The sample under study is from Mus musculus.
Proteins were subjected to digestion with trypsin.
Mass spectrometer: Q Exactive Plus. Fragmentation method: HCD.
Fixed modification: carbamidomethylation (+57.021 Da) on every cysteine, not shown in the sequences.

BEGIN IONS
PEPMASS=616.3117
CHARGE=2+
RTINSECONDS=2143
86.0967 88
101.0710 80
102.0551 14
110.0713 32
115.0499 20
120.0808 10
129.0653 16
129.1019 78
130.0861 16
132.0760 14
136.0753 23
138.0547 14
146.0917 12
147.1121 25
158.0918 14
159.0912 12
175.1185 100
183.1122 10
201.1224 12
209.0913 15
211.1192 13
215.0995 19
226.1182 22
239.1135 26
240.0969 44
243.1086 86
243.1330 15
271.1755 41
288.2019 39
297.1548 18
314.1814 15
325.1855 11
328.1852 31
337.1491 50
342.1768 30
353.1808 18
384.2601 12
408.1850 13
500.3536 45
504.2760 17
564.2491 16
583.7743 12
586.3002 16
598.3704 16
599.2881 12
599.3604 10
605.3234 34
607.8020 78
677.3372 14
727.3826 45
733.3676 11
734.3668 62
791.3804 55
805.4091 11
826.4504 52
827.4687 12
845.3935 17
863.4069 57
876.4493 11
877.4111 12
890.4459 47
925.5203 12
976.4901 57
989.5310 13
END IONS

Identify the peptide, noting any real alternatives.
  GGQVVNLM[Oxidation]NQR | firm

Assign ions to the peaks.
175.12 y1
86.10 L/I immonium
243.11 b3
101.07 Q immonium
607.80 parent-NH3 2+
791.38 y6
826.45 y7-CH4SO
890.45 y7
727.38 y6-CH4SO
342.18 b4
115.05 b2
564.25 y4
314.18 a4
158.09 y1-NH3
677.34 y5
925.52 y8-CH4SO

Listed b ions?
b2, b3 and b4.

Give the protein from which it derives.
AP2-associated protein kinase 1 (Aak1, Q3UHJ0), residues 131 to 141.

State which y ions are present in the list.
y1, y4, y5, y6 and y7.